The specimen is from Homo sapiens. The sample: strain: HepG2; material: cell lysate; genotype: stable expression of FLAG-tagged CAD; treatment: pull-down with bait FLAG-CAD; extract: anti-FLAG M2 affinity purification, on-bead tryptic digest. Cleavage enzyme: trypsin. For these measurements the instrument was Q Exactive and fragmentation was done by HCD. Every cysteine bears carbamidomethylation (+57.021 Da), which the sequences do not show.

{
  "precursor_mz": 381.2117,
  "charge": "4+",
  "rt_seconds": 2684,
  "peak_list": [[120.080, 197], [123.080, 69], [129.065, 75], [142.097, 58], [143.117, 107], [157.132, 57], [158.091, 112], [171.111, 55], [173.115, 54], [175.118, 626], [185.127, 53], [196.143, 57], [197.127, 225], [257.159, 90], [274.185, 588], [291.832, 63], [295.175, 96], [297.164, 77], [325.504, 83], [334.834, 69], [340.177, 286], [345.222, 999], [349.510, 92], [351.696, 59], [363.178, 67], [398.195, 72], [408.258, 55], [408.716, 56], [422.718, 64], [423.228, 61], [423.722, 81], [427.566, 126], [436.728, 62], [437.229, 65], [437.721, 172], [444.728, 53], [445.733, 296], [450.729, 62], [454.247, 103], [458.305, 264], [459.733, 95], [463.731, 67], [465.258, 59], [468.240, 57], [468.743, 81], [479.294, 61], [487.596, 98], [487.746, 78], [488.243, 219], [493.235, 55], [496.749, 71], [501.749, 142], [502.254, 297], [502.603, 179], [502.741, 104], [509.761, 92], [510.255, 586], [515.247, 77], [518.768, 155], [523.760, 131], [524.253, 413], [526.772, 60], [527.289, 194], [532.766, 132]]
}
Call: QIALAVLSTELAVR and a calcium ion in place of two protons (+37.947 Da), position not fixed by the fragments (low)
Precursor neutral mass: 1520.818 Da
Peaks accounted for: 158.091 = y1-NH3; 173.115 = y3++; 175.118 = y1; 257.159 = y2-NH3; 274.185 = y2; 295.175 = b3-H2O; 345.222 = y3; 408.258 = b4-H2O; 458.305 = y4; 463.731 = y8++; 479.294 = b5-H2O